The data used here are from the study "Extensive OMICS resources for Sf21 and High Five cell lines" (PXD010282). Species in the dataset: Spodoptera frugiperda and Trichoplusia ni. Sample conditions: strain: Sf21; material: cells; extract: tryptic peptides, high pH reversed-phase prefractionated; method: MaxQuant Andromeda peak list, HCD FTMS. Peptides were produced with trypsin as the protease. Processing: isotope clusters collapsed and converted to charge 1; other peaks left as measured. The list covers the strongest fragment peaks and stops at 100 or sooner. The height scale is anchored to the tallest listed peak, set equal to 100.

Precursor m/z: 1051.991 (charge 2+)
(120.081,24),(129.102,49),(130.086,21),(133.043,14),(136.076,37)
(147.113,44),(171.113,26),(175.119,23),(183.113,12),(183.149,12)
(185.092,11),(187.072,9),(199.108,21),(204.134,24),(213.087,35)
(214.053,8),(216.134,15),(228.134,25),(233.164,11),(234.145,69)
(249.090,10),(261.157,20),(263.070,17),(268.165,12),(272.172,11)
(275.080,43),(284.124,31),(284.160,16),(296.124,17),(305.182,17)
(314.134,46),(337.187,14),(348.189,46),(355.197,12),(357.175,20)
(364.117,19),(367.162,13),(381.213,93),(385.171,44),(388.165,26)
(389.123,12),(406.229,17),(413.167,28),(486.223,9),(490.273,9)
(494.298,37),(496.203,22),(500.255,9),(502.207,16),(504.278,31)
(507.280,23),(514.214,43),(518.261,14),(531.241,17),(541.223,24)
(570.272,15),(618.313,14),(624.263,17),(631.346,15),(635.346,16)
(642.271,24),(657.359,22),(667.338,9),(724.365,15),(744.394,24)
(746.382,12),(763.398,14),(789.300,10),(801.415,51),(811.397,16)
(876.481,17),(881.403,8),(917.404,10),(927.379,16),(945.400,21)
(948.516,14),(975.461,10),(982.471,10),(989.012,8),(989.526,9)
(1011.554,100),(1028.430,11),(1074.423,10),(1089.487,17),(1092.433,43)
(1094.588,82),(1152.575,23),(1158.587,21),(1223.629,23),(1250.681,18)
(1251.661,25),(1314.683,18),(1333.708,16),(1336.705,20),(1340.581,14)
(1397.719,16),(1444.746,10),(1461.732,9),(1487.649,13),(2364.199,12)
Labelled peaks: y1+ +K = 147.113; y2+ +S = 234.145; y3+ +F = 381.213; y4+ +I = 494.298; y5+ +Y = 657.359; y6+ +S = 744.394; y7+ +G = 801.415; y9+ +PL = 1011.554; y10+ +M(ox) = 1158.587; y12+ +GV = 1314.683; b2+ +TP = 199.108; b3+ +D = 314.134; b4+ +A = 385.171; b5+ +E = 514.214; b6+ +Q = 642.271; b7+ +M(ox) = 789.300; b9+ +GV = 945.400; b10+ +M(ox) = 1092.433; y1-H2O+ = 129.102; y1-NH3+ = 130.086; y2-H2O+ = 216.134; y10-CH4SO+ = 1094.588; y12-CH4SO+ = 1250.681; y13-CH4SO+ = 1397.719; b3-H2O+ = 296.124; b4-H2O+ = 367.162; b5-H2O+ = 496.203; b6-H2O+ = 624.263; b9-CH4SO+ = 881.403; b9-H2O+ = 927.379; b10-CH4SO+ = 1028.430; b10-H2O+ = 1074.423; a2+ = 171.113; a4+ = 357.175; a5+ = 486.223; a9+ = 917.404; int PD-CO = 185.092; int DA = 187.072; int PD = 213.087; int IF-CO = 233.164; int IF = 261.157; int PLG = 268.165; int PDA = 284.124; int IFS = 348.189; int PLGS = 355.197; int PDAE = 413.167; int PLGSY = 518.261; int PDAEQ = 541.223; int PLGSYI = 631.346; imm. F = 120.081; imm. Y = 136.076
Sequences that fit:
* TPDAEQM(ox)GVM(ox)PLGSYIFSK	0.99
Modifications: oxidation on M7 and oxidation on M10
Monoisotopic mass: 2101.9700 Da
Bond coverage: 15 of 18
Measured neutral mass: 2101.967 Da
Order taken from the database: T1-P2, G8-V9, P11-L12